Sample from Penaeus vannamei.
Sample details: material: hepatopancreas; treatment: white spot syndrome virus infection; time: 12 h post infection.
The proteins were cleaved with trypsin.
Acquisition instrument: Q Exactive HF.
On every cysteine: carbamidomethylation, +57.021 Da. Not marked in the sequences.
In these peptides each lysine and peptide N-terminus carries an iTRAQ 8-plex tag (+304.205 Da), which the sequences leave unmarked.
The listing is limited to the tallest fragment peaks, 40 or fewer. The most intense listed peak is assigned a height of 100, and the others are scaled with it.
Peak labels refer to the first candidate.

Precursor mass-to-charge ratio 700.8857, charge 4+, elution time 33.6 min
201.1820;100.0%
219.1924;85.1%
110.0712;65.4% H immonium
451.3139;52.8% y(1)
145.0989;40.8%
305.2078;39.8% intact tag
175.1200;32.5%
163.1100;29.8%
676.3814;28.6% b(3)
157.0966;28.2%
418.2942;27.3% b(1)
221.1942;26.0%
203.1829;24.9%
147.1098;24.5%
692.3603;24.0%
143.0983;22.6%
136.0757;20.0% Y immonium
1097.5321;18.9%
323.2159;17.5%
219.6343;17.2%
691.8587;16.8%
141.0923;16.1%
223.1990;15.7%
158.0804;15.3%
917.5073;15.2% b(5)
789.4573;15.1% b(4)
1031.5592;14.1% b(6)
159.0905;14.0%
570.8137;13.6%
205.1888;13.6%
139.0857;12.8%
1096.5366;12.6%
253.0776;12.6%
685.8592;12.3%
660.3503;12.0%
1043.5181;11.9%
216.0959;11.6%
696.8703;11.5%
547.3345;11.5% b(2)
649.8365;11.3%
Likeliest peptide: IEELQNHENEDVYKK
ID confidence: 0.99
Error: -1.2 ppm
Share of listed intensity explained: 29%
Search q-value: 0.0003
Order taken from the database: H7-K14